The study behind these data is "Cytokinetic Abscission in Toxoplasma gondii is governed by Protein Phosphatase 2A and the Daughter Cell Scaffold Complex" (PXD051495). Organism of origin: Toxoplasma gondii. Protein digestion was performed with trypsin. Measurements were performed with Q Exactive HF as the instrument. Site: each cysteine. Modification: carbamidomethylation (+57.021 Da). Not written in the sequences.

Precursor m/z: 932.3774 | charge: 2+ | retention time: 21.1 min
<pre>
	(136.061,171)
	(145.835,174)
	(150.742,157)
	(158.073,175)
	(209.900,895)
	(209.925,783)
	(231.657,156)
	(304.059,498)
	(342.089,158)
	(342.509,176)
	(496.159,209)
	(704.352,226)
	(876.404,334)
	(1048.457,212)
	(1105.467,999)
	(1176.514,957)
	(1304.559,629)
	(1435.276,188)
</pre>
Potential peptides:
* EDDEAGAAGGDGDEETGLR [0.90]
Mass error: +0.0 ppm
Matched intensity: 50%
Protein: Eukaryotic translation initiation factor 3 subunit G (TGME49_294670, A0A125YLN3)
Measured neutral mass: 1862.740 Da
Stretches of unproven order: E1-A5, G6-A7, G10-D11, G12-D13, E14-R19
Ion assignments:
* 704.352 = y6
* 876.404 = y8
* 1048.457 = y10
* 1105.467 = y11
* 1176.514 = y12
* 1304.559 = y14
* 342.089 = b3-H2O